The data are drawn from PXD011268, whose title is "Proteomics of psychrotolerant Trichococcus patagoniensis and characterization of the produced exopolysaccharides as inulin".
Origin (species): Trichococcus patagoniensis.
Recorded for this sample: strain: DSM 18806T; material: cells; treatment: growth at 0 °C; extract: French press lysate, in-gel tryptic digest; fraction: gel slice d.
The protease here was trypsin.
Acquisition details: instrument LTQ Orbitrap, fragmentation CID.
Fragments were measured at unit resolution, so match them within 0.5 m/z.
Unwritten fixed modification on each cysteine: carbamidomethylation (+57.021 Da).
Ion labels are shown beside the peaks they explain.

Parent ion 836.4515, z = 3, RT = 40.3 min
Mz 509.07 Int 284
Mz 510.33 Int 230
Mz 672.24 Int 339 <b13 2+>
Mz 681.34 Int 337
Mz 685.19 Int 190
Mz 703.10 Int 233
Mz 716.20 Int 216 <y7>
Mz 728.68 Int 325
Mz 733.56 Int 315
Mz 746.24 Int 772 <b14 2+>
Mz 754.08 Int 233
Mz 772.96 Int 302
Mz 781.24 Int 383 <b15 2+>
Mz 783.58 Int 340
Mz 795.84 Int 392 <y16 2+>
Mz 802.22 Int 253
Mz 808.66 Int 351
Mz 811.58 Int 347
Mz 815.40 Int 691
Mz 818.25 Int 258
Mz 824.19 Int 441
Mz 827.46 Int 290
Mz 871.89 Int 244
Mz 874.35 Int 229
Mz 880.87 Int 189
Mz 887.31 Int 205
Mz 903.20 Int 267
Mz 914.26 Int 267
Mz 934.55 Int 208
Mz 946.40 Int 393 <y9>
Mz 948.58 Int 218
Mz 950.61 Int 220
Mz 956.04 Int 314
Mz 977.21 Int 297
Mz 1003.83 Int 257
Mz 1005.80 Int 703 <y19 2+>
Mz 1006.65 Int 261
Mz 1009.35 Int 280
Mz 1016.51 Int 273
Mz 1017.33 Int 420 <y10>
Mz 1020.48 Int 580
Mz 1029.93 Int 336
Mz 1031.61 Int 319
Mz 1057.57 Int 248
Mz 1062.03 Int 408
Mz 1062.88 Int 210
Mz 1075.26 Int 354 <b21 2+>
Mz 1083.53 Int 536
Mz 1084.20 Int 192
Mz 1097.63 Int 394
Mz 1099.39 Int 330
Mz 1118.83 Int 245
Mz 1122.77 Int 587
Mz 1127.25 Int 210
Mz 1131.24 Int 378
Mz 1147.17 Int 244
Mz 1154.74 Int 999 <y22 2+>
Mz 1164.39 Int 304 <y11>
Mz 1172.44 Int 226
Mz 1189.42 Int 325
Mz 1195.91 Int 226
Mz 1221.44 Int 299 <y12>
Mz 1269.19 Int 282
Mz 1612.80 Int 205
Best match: QAALLYEQLAGKGFADDGTQALVK
Match confidence: 0.99
Chemical formula: C112H179N29O36; Share of listed intensity explained: 26%; Bonds covered: 9 of 23; Protein: 3-hydroxyisobutyrate dehydrogenase (C8U37_10194, A0A2T5IR08); Residues: 260-283; Organism: Trichococcus patagoniensis; Observed mass: 2506.333 Da; Residues the ladder does not order: Q1-A2, A3-L5, Y6-Q8, L9-K12, G18-A21, L22-K24